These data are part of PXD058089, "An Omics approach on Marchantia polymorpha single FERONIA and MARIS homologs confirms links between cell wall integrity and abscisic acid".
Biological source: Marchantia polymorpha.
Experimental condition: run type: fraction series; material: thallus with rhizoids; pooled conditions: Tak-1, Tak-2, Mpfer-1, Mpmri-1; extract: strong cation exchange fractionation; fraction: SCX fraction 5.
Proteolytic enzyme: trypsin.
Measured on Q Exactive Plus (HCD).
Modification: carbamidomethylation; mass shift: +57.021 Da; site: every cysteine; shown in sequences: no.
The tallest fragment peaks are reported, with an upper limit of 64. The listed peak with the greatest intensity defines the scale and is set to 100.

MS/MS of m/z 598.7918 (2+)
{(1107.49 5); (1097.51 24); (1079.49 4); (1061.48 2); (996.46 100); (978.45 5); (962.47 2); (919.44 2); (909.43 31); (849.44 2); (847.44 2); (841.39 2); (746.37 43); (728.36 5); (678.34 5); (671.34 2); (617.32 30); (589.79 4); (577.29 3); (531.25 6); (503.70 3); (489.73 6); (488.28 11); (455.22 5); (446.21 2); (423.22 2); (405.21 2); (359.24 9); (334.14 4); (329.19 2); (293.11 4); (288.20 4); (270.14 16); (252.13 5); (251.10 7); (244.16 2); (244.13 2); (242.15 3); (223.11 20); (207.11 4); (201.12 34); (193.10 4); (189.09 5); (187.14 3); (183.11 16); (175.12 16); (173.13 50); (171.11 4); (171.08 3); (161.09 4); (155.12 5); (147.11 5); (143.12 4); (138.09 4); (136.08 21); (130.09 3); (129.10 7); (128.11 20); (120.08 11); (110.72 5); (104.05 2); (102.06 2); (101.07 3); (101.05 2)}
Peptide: VTSYEEEALR
Confidence: very strong
Theoretical neutral mass: 1195.5721 Da
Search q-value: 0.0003
Assigned peaks:
y1: 175.12
y2: 288.20
y3: 359.24
y4: 488.28
y5: 617.32
y6: 746.37
y7: 909.43
y7++: 455.22
y8: 996.46
y9: 1097.51
b2: 201.12
y6-H2O: 728.36
y7-H2O++: 446.21
y8-H2O: 978.45
y8-H2O++: 489.73
y9-H2O: 1079.49
b2-H2O: 183.11
b3-H2O: 270.14
a2: 173.13
precursor-H2O++: 589.79
int(TS-CO): 161.09
int(TS-H2O): 171.08
int(TS): 189.09
int(SY-CO): 223.11
int(SY): 251.10
int(YE): 293.11
Imm-E: 102.06
Imm-Y: 136.08